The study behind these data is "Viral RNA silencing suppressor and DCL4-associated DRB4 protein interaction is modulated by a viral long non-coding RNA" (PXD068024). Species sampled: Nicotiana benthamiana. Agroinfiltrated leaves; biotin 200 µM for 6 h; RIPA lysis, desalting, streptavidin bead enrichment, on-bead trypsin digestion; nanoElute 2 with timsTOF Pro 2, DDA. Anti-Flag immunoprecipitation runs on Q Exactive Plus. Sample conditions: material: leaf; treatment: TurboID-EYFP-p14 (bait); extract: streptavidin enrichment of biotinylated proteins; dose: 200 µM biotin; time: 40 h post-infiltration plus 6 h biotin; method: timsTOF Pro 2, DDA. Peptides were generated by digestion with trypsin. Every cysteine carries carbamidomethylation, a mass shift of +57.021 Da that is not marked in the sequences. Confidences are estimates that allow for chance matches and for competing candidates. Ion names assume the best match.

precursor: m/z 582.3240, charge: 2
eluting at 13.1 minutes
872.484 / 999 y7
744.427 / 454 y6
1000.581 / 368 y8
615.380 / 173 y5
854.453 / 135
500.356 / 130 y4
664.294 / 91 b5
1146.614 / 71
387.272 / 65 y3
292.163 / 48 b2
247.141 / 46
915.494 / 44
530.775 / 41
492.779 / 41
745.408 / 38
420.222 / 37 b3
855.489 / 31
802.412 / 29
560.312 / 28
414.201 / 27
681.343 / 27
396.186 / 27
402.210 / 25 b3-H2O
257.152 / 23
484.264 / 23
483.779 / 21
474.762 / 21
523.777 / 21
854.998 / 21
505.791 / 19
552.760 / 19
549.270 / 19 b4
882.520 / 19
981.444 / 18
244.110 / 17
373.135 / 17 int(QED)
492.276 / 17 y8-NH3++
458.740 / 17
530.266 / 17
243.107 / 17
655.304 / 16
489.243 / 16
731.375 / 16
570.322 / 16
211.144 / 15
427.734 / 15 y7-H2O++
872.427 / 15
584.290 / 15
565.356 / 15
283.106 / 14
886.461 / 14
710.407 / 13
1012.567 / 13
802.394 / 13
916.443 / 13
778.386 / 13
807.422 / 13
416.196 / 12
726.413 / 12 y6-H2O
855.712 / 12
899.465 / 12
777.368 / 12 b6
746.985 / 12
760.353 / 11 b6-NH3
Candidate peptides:
#1 YKQEDIVLR (0.99)
Chemical formula: C52H86N14O16; Intensity explained: 69%; Cleavages seen: 6 of 8; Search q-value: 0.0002; Order not fixed by the main ion series: V7-R9